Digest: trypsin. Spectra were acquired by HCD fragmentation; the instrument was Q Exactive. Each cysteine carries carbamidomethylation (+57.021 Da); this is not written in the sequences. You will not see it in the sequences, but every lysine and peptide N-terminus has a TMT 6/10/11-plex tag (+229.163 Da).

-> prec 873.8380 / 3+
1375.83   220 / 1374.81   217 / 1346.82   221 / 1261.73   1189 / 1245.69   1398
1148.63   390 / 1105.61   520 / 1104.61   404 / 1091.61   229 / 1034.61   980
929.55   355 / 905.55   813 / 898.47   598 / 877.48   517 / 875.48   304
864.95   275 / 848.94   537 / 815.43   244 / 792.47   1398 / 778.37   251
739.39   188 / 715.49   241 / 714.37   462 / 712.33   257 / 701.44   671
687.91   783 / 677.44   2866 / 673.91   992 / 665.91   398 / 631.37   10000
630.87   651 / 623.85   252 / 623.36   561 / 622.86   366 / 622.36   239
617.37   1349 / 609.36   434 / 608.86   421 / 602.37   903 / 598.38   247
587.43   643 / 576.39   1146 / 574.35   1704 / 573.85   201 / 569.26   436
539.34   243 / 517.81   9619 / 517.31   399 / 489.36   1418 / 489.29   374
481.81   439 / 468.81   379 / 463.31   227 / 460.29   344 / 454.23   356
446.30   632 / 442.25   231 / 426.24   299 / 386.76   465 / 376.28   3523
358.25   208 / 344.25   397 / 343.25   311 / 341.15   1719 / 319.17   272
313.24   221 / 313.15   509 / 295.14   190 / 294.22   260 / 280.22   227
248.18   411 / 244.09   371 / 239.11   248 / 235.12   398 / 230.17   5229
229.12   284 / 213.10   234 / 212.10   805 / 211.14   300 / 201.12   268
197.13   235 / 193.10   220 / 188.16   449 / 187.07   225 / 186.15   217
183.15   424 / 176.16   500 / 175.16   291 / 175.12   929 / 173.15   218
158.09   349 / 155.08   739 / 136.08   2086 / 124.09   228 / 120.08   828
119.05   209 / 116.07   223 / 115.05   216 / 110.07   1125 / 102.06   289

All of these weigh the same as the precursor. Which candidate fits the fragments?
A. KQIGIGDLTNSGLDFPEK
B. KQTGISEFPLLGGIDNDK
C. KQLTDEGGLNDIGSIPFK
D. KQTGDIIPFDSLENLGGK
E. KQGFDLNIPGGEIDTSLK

E, peptide KQGFDLNIPGGEIDTSLK. Number of matched b and y ions: 7 for A, 5 for B, 5 for C, 5 for D and 22 for E.

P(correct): 90%
Other candidates: KQGFDLNIPGEGIDTSLK (10%)
Fragment annotation (first sequence): 102.06 = imm. E | 115.05 = GG internal | 120.08 = imm. F | 155.08 = PG internal | 183.15 = IP-CO internal | 187.07 = GE internal | 201.12 = SL internal | 211.14 = IP internal | 212.10 = PGG internal | 229.12 = DL internal | 230.17 = whole tag | 244.09 = GGE internal | 294.22 = b1^2+ | 341.15 = PGGE internal | 358.25 = b2^2+ | 376.28 = y1 | 386.76 = b3^2+ | 454.23 = PGGEI internal | 460.29 = b4^2+ | 489.36 = y2 | 517.81 = b5^2+ | 569.26 = PGGEID internal | 574.35 = b6^2+ | 576.39 = y3 | 587.43 = b1 | 622.36 = b7-H2O^2+ | 622.86 = b7-NH3^2+ | 623.36 = b7-NH3^2+ M+1 | 631.37 = b7^2+ | 677.44 = y4 | 687.91 = b8^2+ | 715.49 = b2 | 792.47 = y5 | 905.55 = y6 | 1034.61 = b5 | 1091.61 = y8 | 1148.63 = y9 | 1245.69 = y10 | 1261.73 = b7 | 1346.82 = a8 | 1374.81 = b8 | 1375.83 = b8 M+1